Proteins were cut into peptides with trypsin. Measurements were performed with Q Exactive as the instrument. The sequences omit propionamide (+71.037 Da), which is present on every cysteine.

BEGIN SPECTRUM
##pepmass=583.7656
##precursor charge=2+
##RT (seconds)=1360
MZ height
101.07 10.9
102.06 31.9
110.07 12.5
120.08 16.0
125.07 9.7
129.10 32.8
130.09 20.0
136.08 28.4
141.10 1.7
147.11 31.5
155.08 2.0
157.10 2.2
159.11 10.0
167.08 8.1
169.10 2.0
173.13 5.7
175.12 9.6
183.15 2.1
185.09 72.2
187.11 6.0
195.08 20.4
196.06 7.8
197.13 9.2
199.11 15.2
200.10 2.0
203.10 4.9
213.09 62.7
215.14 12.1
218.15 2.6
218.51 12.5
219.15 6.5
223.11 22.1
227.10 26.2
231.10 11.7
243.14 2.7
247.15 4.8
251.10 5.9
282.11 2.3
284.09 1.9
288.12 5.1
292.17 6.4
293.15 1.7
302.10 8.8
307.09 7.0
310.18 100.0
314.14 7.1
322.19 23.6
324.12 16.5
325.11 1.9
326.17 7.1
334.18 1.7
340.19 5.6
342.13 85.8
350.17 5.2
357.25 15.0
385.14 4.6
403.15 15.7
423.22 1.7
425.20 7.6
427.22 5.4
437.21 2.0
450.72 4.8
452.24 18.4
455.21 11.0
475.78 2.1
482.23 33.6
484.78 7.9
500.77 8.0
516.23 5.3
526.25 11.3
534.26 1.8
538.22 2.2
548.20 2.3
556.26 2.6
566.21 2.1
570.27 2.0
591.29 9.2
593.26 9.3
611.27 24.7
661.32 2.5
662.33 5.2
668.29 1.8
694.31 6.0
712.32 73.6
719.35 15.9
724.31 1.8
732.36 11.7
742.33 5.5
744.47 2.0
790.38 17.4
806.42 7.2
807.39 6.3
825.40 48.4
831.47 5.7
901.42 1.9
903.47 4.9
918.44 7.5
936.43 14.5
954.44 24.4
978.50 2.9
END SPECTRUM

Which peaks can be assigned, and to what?
102.06 (immonium E), 129.10 (y1-H2O+), 130.09 (y1-NH3+), 136.08 (immonium Y), 147.11 (y1+), 185.09 (a2+), 195.08 (b2-H2O+), 197.13 (LT-H2O internal), 199.11 (PE-CO internal), 203.10 (TE-CO internal), 213.09 (b2+), 215.14 (LT internal), 227.10 (PE internal), 231.10 (TE internal), 243.14 (EL internal), 284.09 (EGD-H2O internal), 288.12 (TEG internal), 292.17 (y2-H2O+), 293.15 (y2-NH3+), 302.10 (EGD internal), 310.18 (y2+), 314.14 (a3+), 324.12 (b3-H2O+), 340.19 (PEL internal), 342.13 (b3+), 403.15 (TEGD internal), 425.20 (y3+), 427.22 (a4+), 437.21 (b4-H2O+), 455.21 (b4+), 482.23 (y4+), 526.25 (y9++), 556.26 (b5+), 593.26 (y5-H2O+), 611.27 (y5+), 694.31 (y6-H2O+), 712.32 (y6+), 724.31 (b7-H2O+), 742.33 (b7+), 807.39 (y7-H2O+), 825.40 (y7+), 936.43 (y8-H2O+), 954.44 (y8+)

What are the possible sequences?
1. DPELTEGDYK (99%)

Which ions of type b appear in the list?
b2, b3, b4, b5 and b7.